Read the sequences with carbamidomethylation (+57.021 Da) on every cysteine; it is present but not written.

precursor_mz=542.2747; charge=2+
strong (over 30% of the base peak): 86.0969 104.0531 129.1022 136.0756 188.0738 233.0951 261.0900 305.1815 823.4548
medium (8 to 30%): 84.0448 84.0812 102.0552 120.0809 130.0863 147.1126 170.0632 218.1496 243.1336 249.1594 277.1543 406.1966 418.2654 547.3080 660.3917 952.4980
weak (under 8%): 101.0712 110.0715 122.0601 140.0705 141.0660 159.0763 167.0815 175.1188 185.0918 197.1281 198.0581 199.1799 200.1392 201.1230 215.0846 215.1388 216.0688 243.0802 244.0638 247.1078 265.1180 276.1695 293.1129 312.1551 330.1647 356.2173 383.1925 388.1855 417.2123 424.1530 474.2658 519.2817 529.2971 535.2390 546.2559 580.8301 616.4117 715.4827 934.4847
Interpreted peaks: 147.1126 [y1 +K] | 218.1496 [y2 +A] | 305.1815 [y3 +S] | 418.2654 [y4 +I] | 547.3080 [y5 +E] | 660.3917 [y6 +I] | 823.4548 [y7 +Y] | 952.4980 [y8 +E] | 261.0900 [b2 +ME] | 424.1530 [b3 +Y] | 129.1022 [y1-H2O] | 130.0863 [y1-NH3] | 200.1392 [y2-H2O] | 201.1230 [y2-NH3] | 529.2971 [y5-H2O] | 934.4847 [y8-H2O] | 243.0802 [b2-H2O] | 233.0951 [a2] | 141.0660 [internal-SA-H2O] | 159.0763 [internal-SA] | 215.1388 [internal-IE-CO] | 243.1336 [internal-IE] | 249.1594 [internal-YI-CO] | 265.1180 [internal-EY-CO] | 277.1543 [internal-YI] | 293.1129 [internal-EY] | 312.1551 [internal-EIS-H2O] | 330.1647 [internal-EIS] | 356.2173 [internal-IEI] | 388.1855 [internal-EYI-H2O] | 406.1966 [internal-EYI] | 519.2817 [internal-YIEI] | 535.2390 [internal-EYIE] | 84.0448 [Imm-E-H2O] | 84.0812 [Imm-K-NH3] | 86.0969 [Imm-L/I] | 102.0552 [Imm-E] | 104.0531 [Imm-M] | 136.0756 [Imm-Y]
Call: MEYIEISAK
P(correct): 99%
Mods: none; Formula: C48H78N10O16S; Calculated mass: 1082.5318 Da; Error: +2.8 ppm; Intensity explained: 82%; Backbone bonds with an ion: 8 of 8; Protein's organism: Roseburia intestinalis; Stretches of unproven order: none

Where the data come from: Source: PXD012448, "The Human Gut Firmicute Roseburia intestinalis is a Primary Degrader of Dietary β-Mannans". The sample is from Roseburia intestinalis L1-82. Proteolysis was carried out with trypsin. MS2 spectra: HCD, acquired on Q Exactive.